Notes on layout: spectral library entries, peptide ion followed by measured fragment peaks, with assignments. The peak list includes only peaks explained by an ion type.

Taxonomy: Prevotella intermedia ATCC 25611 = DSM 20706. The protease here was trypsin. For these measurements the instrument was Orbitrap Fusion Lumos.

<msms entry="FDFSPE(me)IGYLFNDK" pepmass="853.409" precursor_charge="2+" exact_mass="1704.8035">
<peakList>
  <pt mz="120.0805" I="100" annotation="imm F"/>
  <pt mz="213.1229" I="21" annotation="int PE(me)-CO"/>
  <pt mz="235.1073" I="42" annotation="a2"/>
  <pt mz="241.1184" I="36" annotation="int PE(me)"/>
  <pt mz="263.1029" I="70" annotation="b2"/>
  <pt mz="410.1704" I="25" annotation="b3"/>
  <pt mz="523.2515" I="45" annotation="y4"/>
  <pt mz="636.3373" I="23" annotation="y5"/>
  <pt mz="687.3699" I="20" annotation="int PE(me)IGYL"/>
  <pt mz="799.3967" I="17" annotation="y6"/>
  <pt mz="856.4168" I="76" annotation="y7"/>
  <pt mz="969.5062" I="44" annotation="y8"/>
  <pt mz="1112.5586" I="17" annotation="y9"/>
  <pt mz="1209.6115" I="73" annotation="y10"/>
  <pt mz="1296.6409" I="23" annotation="y11"/>
</peakList>
</msms>
Assignment confidence: strong, 90%